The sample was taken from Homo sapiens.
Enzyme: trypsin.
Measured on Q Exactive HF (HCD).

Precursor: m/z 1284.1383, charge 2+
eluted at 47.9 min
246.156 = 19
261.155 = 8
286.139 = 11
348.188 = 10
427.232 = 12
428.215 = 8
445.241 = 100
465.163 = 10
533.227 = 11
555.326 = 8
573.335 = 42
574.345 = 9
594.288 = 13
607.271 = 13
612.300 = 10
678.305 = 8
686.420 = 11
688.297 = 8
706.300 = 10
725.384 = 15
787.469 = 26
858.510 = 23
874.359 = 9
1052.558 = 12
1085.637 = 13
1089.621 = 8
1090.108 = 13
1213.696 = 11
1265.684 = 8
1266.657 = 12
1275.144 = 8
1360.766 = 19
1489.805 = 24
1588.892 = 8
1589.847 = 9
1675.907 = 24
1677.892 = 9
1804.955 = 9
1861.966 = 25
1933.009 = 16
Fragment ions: y2 = 261.155 | y3 = 348.188 | y4 = 445.241 | y5 = 573.335 | y6 = 686.420 | y7 = 787.469 | y8 = 858.510 | y10 = 1085.637 | y11 = 1213.696 | y12 = 1360.766 | y13 = 1489.805 | y14 = 1588.892 | y15 = 1675.907 | y16 = 1804.955 | y17 = 1861.966 | y18 = 1933.009 | b4 = 465.163 | b7 = 706.300 | y4-H2O = 427.232 | y4-NH3 = 428.215 | y5-H2O = 555.326 | b7-H2O = 688.297 | b9-H2O = 874.359 | parent-H2O++ = 1275.144 | internal DGL = 286.139
Rank 1: YGEDGLAGESVEFQNLATLKPSNK 0.99
Modifications: none
Chemical formula: C112H175N29O40
Precursor mass error: +2.7 ppm
Explained intensity: 73%
Bonds covered: 17 of 23
From protein: DNA-directed RNA polymerase II subunit RPB1 (POLR2A, P24928)
Location: 891-914
Organism: Homo sapiens